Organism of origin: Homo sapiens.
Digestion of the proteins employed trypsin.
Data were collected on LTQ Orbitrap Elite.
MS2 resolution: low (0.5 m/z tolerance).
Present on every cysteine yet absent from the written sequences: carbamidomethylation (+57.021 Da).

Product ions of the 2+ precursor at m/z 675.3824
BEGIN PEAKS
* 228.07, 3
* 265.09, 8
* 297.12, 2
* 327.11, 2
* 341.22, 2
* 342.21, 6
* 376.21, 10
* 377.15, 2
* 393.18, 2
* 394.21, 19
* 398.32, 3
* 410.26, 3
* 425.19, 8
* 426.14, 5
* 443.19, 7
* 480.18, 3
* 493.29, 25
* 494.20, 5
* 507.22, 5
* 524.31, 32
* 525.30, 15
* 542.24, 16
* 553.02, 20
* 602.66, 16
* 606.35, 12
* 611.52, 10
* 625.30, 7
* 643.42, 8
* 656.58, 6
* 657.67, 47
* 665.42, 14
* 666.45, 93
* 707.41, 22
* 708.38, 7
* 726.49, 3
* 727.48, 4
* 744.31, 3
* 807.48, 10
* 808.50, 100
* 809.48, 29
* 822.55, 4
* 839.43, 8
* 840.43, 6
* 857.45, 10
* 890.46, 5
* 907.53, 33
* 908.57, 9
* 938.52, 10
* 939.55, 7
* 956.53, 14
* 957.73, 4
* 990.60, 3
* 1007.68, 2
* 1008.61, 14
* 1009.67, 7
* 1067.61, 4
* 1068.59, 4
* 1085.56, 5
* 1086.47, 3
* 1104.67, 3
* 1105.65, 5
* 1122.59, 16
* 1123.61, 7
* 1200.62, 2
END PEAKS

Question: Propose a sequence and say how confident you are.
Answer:
#1 AGVNTVTTLVENK(+4), 0.99

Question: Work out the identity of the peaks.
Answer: 808.50 y7+, 666.45 p-H2O++, 907.53 y8+, 524.31 b6-H2O+, 809.48 y7+ iso1, 493.29 y4+, 707.41 y6+, 553.02 y10-H2O++, 394.21 y3+, 1122.59 y10+, 542.24 b6+, 1008.61 y9+, 956.53 b10+, 606.35 y5+, 938.52 b10-H2O+, 857.45 b9+, 376.21 y3-H2O+, 611.52 y11++, 908.57 y8+ iso1, 839.43 b9-H2O+, 265.09 y2+, 643.42 b7+, 425.19 b5-H2O+, 625.30 b7-H2O+, 1009.67 y9+ iso1, 1123.61 y10+ iso1, 443.19 b5+, 708.38 y6+ iso1, 342.21 b4+, 1085.56 b11+, 494.20 y4+ iso1, 1105.65 y10-NH3+, 890.46 y8-NH3+, 1067.61 b11-H2O+, 957.73 b10+ iso1, 727.48 b8-NH3+, 1086.47 b11+ iso1, 726.49 b8-H2O+, 990.60 y9-H2O+, 744.31 b8+, 1104.67 y10-H2O+, 228.07 b3+

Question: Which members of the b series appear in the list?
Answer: b3, b4, b5, b6, b7, b8, b9, b10 and b11.

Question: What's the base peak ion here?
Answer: m/z 808.50 is identified as y7+, representing the last 7 residues (TTLVENK), charge 1+.